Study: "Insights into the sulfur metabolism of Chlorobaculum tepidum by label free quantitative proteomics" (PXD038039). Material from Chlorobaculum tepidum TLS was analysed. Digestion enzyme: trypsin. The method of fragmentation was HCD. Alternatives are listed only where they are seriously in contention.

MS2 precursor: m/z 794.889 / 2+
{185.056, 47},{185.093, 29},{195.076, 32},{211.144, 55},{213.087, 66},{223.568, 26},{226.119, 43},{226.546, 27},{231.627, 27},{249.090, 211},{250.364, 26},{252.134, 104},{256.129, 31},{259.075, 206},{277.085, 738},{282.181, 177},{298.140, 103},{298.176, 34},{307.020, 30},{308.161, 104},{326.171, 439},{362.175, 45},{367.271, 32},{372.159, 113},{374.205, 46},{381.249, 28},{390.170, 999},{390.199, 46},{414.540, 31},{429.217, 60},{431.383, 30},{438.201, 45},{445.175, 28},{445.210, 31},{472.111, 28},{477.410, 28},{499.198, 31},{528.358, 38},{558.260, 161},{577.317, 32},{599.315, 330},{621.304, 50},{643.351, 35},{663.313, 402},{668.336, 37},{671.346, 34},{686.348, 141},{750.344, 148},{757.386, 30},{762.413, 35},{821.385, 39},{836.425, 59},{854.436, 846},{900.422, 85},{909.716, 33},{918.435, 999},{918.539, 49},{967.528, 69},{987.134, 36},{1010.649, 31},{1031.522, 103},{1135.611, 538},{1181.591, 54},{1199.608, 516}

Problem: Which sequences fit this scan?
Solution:
#1 M[+15.9949]EIPAIPASPQGM[+15.9949]SK	99%

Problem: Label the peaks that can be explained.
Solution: y9 918.435 | b3 390.170 | y9-CH4SO 854.436 | b2 277.085 | y12-CH4SO 1135.611 | y12 1199.608 | b3-CH4SO 326.171 | y6 663.313 | y6-CH4SO 599.315 | a2 249.090 | b2-H2O 259.075 | int IPA 282.181 | b5 558.260 | y7 750.344 | y7-CH4SO 686.348 | b3-H2O 372.159 | y10 1031.522 | y9-H2O 900.422 | y10-CH4SO 967.528 | b2-CH4SO 213.087 | int IP 211.144 | y12-H2O 1181.591 | y4-CH4SO 374.205 | a3 362.175 | y4 438.201 | int PQ 226.119 | y8 821.385 | a6 643.351 | b6 671.346 | int PAS 256.129 | y8-CH4SO 757.386 | int SP 185.093

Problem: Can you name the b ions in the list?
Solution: b2, b3, b5 and b6.

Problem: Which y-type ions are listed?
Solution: y4, y6, y7, y8, y9, y10 and y12.

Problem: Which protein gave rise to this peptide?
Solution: DUF4412 domain-containing protein (CT0109, Q8KG59), residues 239 to 253.